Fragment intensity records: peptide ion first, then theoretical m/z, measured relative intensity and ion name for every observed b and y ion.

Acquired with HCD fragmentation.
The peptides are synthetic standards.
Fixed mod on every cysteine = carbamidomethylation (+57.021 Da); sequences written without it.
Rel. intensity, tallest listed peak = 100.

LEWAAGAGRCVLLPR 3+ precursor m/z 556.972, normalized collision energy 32
175.119 [2] y1
243.134 [15] b2
272.172 [2] y2
385.256 [2] y3
429.213 [3] b3
485.784 [2] y8++
498.340 [2] y4
500.250 [2] b4
521.303 [2] y9++
549.814 [24] y10++
585.332 [46] y11++
620.851 [56] y12++
713.890 [100] y13++
757.439 [2] y6
778.412 [23] y14++

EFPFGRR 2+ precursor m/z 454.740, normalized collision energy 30
175.119 [20] y1
268.159 [1] y4++
277.118 [5] b2
316.685 [100] y5++
388.242 [4] y3
390.219 [51] y6++
535.310 [7] y4
632.363 [26] y5
734.362 [5] b6

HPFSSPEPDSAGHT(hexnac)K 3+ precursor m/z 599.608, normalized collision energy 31
235.119 [100] b2
327.156 [1] b6++
382.187 [5] b3
469.219 [4] b4
556.251 [15] b5
664.802 [9] y11++
673.792 [6] b13++
782.347 [17] b7
994.427 [5] b9
1152.496 [1] b11
1209.517 [6] b12
1346.576 [1] b13

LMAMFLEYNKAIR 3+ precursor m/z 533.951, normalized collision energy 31
175.119 [17] y1
245.132 [38] b2
288.203 [5] y2
316.169 [14] b3
359.240 [12] y3
382.724 [3] y6++
447.246 [9] y7++
487.335 [8] y4
503.788 [28] y8++
577.322 [55] y9++
601.378 [19] y5
621.307 [2] b10++
642.842 [38] y10++
678.361 [100] y11++
743.881 [24] y12++
764.441 [39] y6
893.484 [54] y7
1006.568 [33] y8
1153.636 [19] y9
1284.677 [2] y10

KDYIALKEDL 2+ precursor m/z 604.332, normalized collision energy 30
132.102 [23] y1
244.129 [64] b2
247.129 [30] y2
376.171 [11] y3
407.193 [34] b3
481.271 [34] b8++
504.266 [93] y4
520.277 [32] b4
538.785 [100] b9++
591.314 [36] b5
617.350 [48] y5
688.388 [96] y6
704.398 [68] b6
801.472 [36] y7
832.493 [21] b7
961.535 [16] b8
964.535 [45] y8
1076.562 [7] b9
1079.562 [48] y9

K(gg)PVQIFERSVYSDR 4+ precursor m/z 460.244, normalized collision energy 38
175.119 [99] y1
290.146 [4] y2
340.198 [31] b2
377.178 [18] y3
439.266 [46] b3
441.725 [22] y7++
506.246 [31] y8++
540.241 [20] y4
567.325 [29] b4
579.781 [100] y9++
636.323 [61] y10++
639.310 [8] y5
700.352 [27] y11++
726.342 [18] y6
749.886 [18] y12++
798.412 [31] y13++

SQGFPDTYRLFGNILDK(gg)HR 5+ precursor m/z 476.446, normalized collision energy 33
156.593 [1] y2++
175.119 [21] y1
216.098 [45] b2
273.119 [55] b3
277.662 [15] y3++
312.178 [18] y2
335.175 [10] y4++
391.717 [33] y5++
420.188 [29] b4
448.259 [10] y6++
505.281 [3] y7++
517.241 [4] b5
533.791 [6] y8++
549.302 [9] y12+++
554.316 [33] y3
582.985 [12] y13+++
607.325 [3] y9++
621.327 [8] y14+++
632.267 [2] b6
653.678 [3] y15+++
669.343 [100] y4
735.368 [2] b18+++
782.427 [58] y5
823.450 [3] y12++
873.974 [3] y13++
895.511 [5] y6
931.487 [4] y14++
1053.548 [2] y16++
1066.575 [3] y8

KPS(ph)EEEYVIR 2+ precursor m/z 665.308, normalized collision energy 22
175.119 [14] y1
226.155 [100] b2
288.203 [5] y2
387.271 [5] y3
522.196 [4] b4
550.335 [13] y4
601.260 [40] y9++
651.239 [4] b5
679.377 [11] y5
780.281 [8] b6
808.420 [9] y6
937.463 [18] y7
943.344 [5] b7
1042.413 [6] b8
1104.461 [77] y8
1155.497 [10] b9
1201.514 [5] y9